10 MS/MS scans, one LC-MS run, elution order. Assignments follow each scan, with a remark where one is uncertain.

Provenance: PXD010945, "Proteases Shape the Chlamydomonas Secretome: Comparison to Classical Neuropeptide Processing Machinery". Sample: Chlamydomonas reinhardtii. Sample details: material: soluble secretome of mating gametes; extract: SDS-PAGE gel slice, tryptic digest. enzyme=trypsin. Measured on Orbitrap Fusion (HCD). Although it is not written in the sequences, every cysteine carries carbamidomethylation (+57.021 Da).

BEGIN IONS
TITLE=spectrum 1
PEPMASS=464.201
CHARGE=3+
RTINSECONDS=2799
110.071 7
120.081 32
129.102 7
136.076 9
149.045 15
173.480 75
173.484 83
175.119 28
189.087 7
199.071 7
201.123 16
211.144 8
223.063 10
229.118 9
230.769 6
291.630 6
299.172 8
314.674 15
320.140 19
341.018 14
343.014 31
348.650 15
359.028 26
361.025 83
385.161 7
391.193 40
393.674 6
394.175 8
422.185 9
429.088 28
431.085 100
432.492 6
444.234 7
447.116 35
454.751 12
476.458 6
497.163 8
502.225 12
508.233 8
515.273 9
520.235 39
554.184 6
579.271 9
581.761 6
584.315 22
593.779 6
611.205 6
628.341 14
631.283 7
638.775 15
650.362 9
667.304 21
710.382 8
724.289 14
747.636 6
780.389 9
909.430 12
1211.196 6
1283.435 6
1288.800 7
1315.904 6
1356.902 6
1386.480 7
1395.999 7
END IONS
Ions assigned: y(1) +R (175.119); y(3) +SE (391.193); y(4) +E (520.235); y(5) +F (667.304); y(6) +I (780.389); y(7) +E (909.430); y(10)(2+) +N[+0.9840]DH (638.775); b(6) (611.205); b(7) +I (724.289); y(4)-H2O (502.225); internal N[+0.9840]DHE (497.163); H immonium (110.071); F immonium (120.081)
Peptide call: GGN[+0.9840]DHEIFESER
Estimated probability: 90%

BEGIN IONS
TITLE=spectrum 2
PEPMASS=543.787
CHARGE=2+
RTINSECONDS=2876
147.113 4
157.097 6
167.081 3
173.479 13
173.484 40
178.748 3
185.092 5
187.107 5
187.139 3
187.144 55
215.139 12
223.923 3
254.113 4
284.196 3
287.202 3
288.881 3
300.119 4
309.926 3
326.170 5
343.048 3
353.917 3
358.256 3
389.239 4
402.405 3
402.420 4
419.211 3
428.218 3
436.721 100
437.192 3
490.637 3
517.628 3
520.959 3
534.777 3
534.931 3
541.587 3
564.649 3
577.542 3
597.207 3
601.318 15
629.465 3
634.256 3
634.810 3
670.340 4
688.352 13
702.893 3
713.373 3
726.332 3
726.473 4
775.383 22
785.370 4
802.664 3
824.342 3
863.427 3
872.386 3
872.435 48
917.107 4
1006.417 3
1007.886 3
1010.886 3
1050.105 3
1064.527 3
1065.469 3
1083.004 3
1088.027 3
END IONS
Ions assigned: y(1) +K (147.113); y(3) +LE (389.239); y(5) +PD (601.318); y(6) +S (688.352); y(7) +S (775.383); y(8) +P (872.435); y(8)(2+) (436.721); b(2) +TI (215.139); y(6)-H2O (670.340); a(2) (187.144); a(3) (284.196); precursor-H2O(2+) (534.777); internal PS-CO (157.097); internal PS-H2O (167.081); internal PS (185.092); internal SPD (300.119); internal PDL (326.170)
Peptide call: TIPSSPDLEK
Estimated probability: 99%

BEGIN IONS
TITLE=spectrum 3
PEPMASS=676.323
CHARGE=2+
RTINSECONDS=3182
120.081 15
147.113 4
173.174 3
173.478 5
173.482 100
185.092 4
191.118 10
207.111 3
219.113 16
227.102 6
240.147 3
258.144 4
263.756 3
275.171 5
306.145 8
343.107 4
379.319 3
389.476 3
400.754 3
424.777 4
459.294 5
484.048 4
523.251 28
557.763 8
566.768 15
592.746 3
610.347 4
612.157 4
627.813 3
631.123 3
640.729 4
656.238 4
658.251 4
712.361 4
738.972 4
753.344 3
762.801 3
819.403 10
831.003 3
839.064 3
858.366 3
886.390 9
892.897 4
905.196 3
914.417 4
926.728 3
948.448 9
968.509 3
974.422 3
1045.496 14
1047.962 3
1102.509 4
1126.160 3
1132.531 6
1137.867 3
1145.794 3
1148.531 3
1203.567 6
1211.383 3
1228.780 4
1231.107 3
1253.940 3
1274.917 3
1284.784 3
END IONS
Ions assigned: y(1) +K (147.113); y(2) +Q (275.171); y(4) +AL (459.294); y(7) +ECA (819.403); y(8) +E (948.448); y(9) +P (1045.496); y(9)(2+) (523.251); y(10) +S (1132.531); y(10)(2+) (566.768); y(11) +A (1203.567); b(2) +FA (219.113); b(3) +S (306.145); y(2)-NH3 (258.144); y(10)-H2O(2+) (557.763); a(2) (191.118); internal PEECAA (658.251); F immonium (120.081)
Peptide call: FASPEECAALQK as its M+1 isotope
Estimated probability: 99%

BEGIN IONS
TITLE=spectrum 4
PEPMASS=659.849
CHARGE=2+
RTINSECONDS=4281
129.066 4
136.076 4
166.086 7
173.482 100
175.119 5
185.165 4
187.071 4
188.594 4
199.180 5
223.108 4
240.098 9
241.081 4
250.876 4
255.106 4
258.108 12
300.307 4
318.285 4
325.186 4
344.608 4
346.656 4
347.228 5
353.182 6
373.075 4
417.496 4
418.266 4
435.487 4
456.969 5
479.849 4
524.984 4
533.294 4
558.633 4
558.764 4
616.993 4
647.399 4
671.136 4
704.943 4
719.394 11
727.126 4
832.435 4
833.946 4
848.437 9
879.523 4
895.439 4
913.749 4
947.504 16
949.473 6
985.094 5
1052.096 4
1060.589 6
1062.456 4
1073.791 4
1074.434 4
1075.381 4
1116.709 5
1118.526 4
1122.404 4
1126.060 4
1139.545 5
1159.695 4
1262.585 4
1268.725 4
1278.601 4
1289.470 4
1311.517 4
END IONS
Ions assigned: y(3) +SLK (347.228); y(4) +A (418.266); y(5) +D (533.294); y(7) +SV (719.394); y(8) +E (848.437); y(9) +V (947.504); y(10) +I (1060.589); b(2) +EQ (258.108); b(2)-H2O (240.098); b(2)-NH3 (241.081); b(3)-H2O (353.182)
Peptide call: EQIVESVDASLK as its M+1 isotope
Estimated probability: 99%

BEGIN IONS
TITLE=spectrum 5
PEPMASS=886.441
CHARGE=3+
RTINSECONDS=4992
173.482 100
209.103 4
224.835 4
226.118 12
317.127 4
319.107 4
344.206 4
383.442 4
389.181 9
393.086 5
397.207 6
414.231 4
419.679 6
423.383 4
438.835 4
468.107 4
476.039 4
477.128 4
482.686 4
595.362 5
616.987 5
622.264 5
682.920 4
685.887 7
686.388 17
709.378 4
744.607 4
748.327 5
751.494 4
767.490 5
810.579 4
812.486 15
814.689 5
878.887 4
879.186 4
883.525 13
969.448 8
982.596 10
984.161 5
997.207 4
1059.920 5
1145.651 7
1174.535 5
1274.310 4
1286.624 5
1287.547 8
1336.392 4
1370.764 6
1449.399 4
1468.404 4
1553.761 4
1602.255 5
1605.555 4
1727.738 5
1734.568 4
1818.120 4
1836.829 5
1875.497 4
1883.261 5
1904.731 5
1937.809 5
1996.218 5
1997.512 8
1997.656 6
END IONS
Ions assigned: y(8) (812.486); y(9) +A (883.525); y(10) +V (982.596); y(11) +Y (1145.651); y(13) +PQ (1370.764); y(13)(2+) (685.887); b(2) +HA (209.103); b(9) (969.448); b(12) +CGT (1287.547); b(8)-H2O(2+) (419.679); b(16)-H2O(2+) (878.887); internal CGT (319.107); internal PQY (389.181); internal VAPE (397.207)
Peptide call: HAVN[+0.9840]GM[+15.9949]QTICGTPQYVAPEVIVGAK
Estimated probability: 80%
Not ruled out: other 20%

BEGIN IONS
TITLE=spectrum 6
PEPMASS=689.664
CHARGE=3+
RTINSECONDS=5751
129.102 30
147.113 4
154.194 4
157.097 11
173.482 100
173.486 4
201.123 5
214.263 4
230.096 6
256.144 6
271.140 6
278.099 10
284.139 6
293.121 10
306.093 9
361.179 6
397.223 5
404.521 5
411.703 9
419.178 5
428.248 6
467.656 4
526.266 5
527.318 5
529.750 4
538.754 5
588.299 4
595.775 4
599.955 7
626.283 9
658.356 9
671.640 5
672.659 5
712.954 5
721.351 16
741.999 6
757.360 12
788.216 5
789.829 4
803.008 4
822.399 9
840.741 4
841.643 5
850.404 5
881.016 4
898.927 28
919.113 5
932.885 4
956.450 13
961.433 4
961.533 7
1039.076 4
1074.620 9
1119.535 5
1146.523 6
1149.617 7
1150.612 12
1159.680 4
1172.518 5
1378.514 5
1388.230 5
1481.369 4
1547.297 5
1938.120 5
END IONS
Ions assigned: y(1) +K (147.113); y(6) (721.351); y(6)(2+) (361.179); y(7) +T (822.399); y(7)(2+) (411.703); y(11) (1172.518); y(14)(2+) +IEV (757.360); y(15)(2+) +W (850.404); y(16)(2+) +P (898.927); b(2) +GV (157.097); b(3) +N (271.140); b(11) (1146.523); a(2) (129.102); internal PWI (397.223); internal PWIE (526.266)
Peptide call: GVNPWIEVDGGVTPENAYK, carrying a sodium ion in place of a proton (+21.982 Da) at an undetermined site
Estimated probability: 90%

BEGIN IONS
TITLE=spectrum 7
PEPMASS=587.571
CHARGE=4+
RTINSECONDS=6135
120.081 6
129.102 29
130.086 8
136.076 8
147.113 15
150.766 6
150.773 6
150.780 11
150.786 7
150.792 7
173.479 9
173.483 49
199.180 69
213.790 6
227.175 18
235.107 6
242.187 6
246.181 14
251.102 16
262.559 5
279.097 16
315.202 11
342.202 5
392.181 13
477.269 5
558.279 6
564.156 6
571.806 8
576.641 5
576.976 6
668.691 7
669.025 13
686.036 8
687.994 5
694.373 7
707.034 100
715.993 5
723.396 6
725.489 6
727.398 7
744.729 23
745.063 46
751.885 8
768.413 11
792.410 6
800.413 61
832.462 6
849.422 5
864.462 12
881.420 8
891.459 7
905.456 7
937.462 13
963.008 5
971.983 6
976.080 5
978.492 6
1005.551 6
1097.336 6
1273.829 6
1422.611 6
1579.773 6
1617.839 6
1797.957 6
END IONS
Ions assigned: y(1) +K (147.113); y(2) +V (246.181); y(8) (891.459); y(12)(2+) (694.373); y(13)(2+) +D (751.885); y(14)(2+) +P (800.413); y(15)(2+) +K (864.462); y(15)(3+) (576.641); y(17)(3+) +YI (668.691); y(18)(3+) +D (707.034); y(19)(3+) +L (744.729); b(2) +LL (227.175); b(3) +D (342.202); y(1)-H2O (129.102); y(1)-NH3 (130.086); y(7)-NH3 (727.398); y(14)-CH4SO(2+) (768.413); y(15)-CH4SO(2+) (832.462); b(13)-H2O(2+) (792.410); a(2) (199.180); internal IK (242.187); internal DY-CO (251.102); internal DY (279.097); internal LDY (392.181); F immonium (120.081); Y immonium (136.076); y(15)(3+)+i (576.976); y(17)(3+)+i (669.025); y(19)(3+)+i (745.063)
Peptide call: LLDYIKPDFVHIM[+15.9949]QAGEIVK as its M+2 isotope
Estimated probability: 99%

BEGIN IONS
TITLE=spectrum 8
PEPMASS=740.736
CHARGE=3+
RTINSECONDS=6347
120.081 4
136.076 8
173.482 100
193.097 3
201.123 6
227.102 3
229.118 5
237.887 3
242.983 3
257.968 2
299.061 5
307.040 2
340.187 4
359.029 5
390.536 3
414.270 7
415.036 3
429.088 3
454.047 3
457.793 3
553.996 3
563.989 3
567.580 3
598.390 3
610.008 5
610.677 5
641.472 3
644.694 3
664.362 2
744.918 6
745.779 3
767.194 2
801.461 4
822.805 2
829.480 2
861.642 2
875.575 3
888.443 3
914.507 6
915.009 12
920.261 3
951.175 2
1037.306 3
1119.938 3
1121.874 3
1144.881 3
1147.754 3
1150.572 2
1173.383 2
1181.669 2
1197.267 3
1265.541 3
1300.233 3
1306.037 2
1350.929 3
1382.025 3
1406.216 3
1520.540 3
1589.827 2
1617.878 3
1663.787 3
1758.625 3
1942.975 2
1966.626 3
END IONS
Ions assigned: y(4) (414.270); y(6) +AL (598.390); y(14)(2+) (744.918); y(15)(2+) +L (801.461); y(17)(2+) +PE (914.507); y(17)(3+) (610.008); y(18)(3+) +Y (664.362); b(2) +EV (229.118); a(2) (201.123); F immonium (120.081); Y immonium (136.076); y(17)(2+)+i (915.009)
Peptide call: EVYPELLAFHDHVAALPGIK as its M+1 isotope
Estimated probability: 85%
Not ruled out: other 15%

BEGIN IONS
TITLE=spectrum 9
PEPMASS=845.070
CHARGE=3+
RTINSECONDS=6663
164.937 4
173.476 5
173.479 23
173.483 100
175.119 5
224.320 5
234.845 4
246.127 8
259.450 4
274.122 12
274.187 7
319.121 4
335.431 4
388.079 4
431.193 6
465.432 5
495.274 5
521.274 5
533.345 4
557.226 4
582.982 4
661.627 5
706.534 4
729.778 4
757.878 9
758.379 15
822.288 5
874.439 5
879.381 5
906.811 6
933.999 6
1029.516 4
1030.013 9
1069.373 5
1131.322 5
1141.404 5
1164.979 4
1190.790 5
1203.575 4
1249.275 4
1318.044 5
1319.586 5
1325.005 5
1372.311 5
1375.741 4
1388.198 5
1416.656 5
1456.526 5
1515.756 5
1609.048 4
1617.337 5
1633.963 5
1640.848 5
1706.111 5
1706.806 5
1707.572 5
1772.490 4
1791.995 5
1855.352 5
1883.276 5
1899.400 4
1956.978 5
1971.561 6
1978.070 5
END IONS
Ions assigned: y(1) +R (175.119); y(2) +V (274.187); y(8)(2+) (495.274); y(13)(2+) (757.878); y(18)(2+) (1029.516); a(2) (319.121); y(13)(2+)+i (758.379); y(18)(2+)+i (1030.013)
Peptide call: CWQPADFLPPSEDPDFLDKVR as its M+1 isotope
Estimated probability: 65%
Not ruled out: other 35%

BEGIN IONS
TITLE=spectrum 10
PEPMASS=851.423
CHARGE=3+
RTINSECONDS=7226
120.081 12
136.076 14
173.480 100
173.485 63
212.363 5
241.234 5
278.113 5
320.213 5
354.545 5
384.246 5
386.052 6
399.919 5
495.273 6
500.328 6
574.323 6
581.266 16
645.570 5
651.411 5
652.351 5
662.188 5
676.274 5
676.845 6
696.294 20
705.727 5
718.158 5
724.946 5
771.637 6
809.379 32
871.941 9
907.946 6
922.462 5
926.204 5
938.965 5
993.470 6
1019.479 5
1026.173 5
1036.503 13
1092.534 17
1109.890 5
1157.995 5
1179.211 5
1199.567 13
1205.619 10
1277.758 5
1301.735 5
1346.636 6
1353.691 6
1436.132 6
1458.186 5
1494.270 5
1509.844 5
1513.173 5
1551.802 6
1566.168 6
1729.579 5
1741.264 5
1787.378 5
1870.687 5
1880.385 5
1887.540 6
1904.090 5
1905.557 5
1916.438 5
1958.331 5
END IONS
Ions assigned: y(4) (581.266); y(5) +D (696.294); y(6) +L (809.379); y(7) +L (922.462); y(8) +N (1036.503); y(9) +Y (1199.567); y(10) +F (1346.636); b(8) (993.470); b(9) +V (1092.534); b(10) +I (1205.619); b(11)(2+) +F (676.845); b(14)(2+) +YNL (871.941); y(8)-NH3 (1019.479); internal PTYVI (574.323); F immonium (120.081); Y immonium (136.076)
Peptide call: DTWTKPTYVIFYNLLDNYER as its M+1 isotope
Estimated probability: 90%